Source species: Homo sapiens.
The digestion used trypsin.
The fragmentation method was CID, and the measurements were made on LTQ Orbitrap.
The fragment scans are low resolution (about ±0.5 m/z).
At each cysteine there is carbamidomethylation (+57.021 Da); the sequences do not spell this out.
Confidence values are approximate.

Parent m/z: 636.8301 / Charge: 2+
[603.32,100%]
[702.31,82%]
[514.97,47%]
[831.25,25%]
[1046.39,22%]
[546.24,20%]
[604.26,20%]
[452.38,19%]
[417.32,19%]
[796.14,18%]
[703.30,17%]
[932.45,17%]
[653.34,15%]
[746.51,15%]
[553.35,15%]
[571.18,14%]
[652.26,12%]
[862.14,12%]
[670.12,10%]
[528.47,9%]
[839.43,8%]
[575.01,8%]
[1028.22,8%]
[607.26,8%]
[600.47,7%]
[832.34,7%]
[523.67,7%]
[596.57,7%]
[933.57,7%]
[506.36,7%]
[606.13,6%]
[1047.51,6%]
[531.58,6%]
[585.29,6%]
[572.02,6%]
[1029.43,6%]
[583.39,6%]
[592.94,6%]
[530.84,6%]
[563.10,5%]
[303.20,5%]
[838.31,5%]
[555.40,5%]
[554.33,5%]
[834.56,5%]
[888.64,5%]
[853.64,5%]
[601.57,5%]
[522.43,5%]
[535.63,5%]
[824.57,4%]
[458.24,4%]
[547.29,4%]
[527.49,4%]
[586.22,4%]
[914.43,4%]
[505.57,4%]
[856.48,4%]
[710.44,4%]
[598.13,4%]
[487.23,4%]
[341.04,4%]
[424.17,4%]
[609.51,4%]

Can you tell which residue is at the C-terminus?
The residue is arginine (R).

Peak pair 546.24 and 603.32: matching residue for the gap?
The observed gap, 57.08, agrees with the residue mass of glycine (G), 57.02.

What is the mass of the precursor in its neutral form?
A neutral mass of 1271.646 Da follows from (m/z − 1.00728) × 2.

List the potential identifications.
LLNTEVGENQR, secure, 99%

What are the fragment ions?
303.20	y2
341.04	b3
417.32	y3
424.17	b4-H2O
514.97	y9-H2O++
546.24	y4
547.29	y4 M+1
553.35	b5-H2O
571.18	b5
572.02	b5 M+1
585.29	y5-H2O
603.32	y5
604.26	y5 M+1
652.26	b6-H2O
653.34	b6-NH3
670.12	b6
702.31	y6
703.30	y6 M+1
710.44	b7-NH3
831.25	y7
832.34	y7 M+1
838.31	b8-H2O
839.43	b8-NH3
856.48	b8
914.43	y8-H2O
932.45	y8
933.57	y8 M+1
1046.39	y9
1047.51	y9 M+1

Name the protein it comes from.
Coagulation factor V (F5, P12259), residues 1883 to 1893.

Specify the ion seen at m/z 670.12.
That peak, m/z 670.12, is b6: the first 6 residues (LLNTEV), charge 1+.